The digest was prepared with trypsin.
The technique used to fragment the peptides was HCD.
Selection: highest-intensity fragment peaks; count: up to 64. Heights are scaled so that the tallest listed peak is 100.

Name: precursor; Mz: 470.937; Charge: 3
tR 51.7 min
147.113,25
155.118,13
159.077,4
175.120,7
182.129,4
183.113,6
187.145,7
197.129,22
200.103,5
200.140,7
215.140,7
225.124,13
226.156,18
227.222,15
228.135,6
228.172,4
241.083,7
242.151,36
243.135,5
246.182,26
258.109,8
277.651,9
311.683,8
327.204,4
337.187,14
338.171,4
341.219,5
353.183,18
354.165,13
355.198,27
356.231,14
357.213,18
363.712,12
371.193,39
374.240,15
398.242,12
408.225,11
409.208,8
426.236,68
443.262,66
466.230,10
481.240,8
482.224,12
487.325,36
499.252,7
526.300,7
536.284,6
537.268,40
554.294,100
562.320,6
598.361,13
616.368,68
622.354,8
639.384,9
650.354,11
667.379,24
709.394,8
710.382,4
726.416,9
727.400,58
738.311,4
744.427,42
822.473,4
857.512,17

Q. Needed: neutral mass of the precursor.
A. 1409.789 Da, where the mass equals 3 times (m/z − 1.00728).

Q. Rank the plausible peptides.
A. (+26)-KAEAQLQELQVK (probable, 90%)

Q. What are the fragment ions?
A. y1 147.113, b1 155.118, internal AQ 200.103, internal QV-CO 200.140, internal EL-CO 215.140, internal EL-H2O 225.124, b2 226.156, internal QV 228.135, y2-H2O 228.172, internal QL 242.151, internal EL 243.135, y2 246.182, internal QE 258.109, b5^2 277.651, a3 327.204, b3-H2O 337.187, b3-NH3 338.171, internal LQV 341.219, internal LQE-H2O 353.183, b3 355.198, y3-H2O 356.231, y3-NH3 357.213, y6-H2O^2 363.712, internal LQE 371.193, y3 374.240, a4 398.242, b4-H2O 408.225, b4-NH3 409.208, b4 426.236, y4 487.325, internal QLQE 499.252, a5 526.300, b5-H2O 536.284, b5-NH3 537.268, b5 554.294, y5-H2O 598.361, y5 616.368, a6 639.384, b6-NH3 650.354, b6 667.379, y6-H2O 726.416, y6-NH3 727.400, y6 744.427, y7 857.512

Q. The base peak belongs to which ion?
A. The peak at m/z 554.294 comes from b5, that is, the first 5 residues (KAEAQ), charge 1+.

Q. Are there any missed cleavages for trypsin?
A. Yes; the enzyme missed 1, after K1.

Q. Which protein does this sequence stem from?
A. Myosin-9 isoform X1 (myh9b, A0AC58J082), residues 1252 to 1263.